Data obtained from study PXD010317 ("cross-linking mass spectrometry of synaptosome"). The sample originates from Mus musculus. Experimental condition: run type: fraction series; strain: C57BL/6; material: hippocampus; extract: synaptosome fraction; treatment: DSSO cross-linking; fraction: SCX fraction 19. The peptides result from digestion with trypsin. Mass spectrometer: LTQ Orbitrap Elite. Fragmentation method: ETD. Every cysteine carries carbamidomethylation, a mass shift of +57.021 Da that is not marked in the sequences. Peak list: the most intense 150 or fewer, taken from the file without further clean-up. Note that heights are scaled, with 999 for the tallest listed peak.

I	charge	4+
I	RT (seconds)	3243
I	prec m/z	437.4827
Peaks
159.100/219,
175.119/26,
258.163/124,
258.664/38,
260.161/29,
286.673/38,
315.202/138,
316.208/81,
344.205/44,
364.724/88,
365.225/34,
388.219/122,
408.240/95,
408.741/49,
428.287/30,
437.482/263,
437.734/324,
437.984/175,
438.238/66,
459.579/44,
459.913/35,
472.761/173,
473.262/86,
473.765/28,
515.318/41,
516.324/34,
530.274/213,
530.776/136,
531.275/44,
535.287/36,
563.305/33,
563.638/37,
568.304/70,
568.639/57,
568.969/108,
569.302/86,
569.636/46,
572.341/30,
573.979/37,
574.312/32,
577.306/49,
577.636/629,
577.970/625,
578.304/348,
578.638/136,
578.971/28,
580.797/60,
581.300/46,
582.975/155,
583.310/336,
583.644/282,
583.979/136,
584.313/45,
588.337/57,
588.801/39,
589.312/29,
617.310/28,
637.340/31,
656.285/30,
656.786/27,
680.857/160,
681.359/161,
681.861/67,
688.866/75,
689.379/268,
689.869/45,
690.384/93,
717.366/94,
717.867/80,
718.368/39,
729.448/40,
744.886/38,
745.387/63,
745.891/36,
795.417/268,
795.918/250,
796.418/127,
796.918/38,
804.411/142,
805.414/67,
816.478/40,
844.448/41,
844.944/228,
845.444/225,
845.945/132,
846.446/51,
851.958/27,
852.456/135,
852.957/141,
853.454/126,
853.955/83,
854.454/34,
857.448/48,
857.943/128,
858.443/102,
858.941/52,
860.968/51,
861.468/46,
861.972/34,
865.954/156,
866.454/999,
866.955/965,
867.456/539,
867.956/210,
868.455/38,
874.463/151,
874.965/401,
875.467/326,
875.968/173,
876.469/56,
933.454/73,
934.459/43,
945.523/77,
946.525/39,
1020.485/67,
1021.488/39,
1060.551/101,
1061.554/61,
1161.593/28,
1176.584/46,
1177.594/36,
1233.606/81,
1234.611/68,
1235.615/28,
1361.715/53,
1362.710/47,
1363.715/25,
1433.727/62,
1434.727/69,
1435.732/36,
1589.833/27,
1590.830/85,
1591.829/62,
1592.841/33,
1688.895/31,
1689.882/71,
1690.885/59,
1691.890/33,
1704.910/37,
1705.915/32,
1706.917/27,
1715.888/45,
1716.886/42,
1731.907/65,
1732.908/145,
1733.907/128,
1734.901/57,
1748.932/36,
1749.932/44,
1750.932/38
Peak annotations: 175.119: y1 +R, 159.100: z1 +R, 315.202: z2 +R, 428.287: z3 +I, 515.318: z4 +S, 258.163: z4++, 286.673: z5++ +G, 364.724: z6++ +R, 408.240: z7++ +S, 472.761: z8++ +E, 530.274: z9++ +D, 637.340: z11++ +IT, 680.857: z12++ +S, 744.886: z13++ +Q, 260.161: c2 +EI, 388.219: c3 +Q, 588.337: c5 +SI, 689.379: c6 +T, 804.411: c7 +D, 933.454: c8 +E, 1020.485: c9 +S, 1176.584: c10 +R, 588.801: c10++, 1233.606: c11 +G, 617.310: c11++, 1433.727: c13 +SI, 717.366: c13++, 1589.833: c14 +R, 795.417: c14++, 316.208: z2+H, 516.324: z4+H, 729.448: z6+H, 816.478: z7+H, 945.523: z8+H, 1060.551: z9+H, 1161.593: z10+H, 1361.715: z12+H, 437.482: p++++, 582.975: p+++, 258.664: z4++ isotope, 365.225: z6++ isotope, 408.741: z7++ isotope, 437.734: p++++ isotope, 437.984: p++++ 2nd isotope, 438.238: p++++ 3rd isotope, 473.262: z8++ isotope, 473.765: z8++ 2nd isotope, 530.776: z9++ isotope, 531.275: z9++ 2nd isotope, 681.359: z12++ isotope, 681.861: z12++ 2nd isotope, 690.384: c6 isotope, 717.867: c13++ isotope, 718.368: c13++ 2nd isotope, 745.387: z13++ isotope, 745.891: z13++ 2nd isotope, 795.918: c14++ isotope, 796.418: c14++ 2nd isotope, 796.918: c14++ 3rd isotope, 805.414: c7 isotope, 934.459: c8 isotope, 946.525: z8+H isotope, 1021.488: c9 isotope, 1061.554: z9+H isotope, 1177.594: c10 isotope, 1234.611: c11 isotope, 1235.615: c11 2nd isotope, 1362.710: z12+H isotope, 1363.715: z12+H 2nd isotope, 1434.727: c13 isotope, 1435.732: c13 2nd isotope
Best hit: EIQSITDESRGSIRR (99%)
PTMs: none; Monoisotopic mass: 1745.9020 Da; Bond coverage: 13 of 14; Protein: Solute carrier family 12 member 5 (Slc12a5, Q91V14); Protein positions: 952-966; Precursor neutral mass: 1745.902 Da; Order not fixed by the main ion series: E1-I2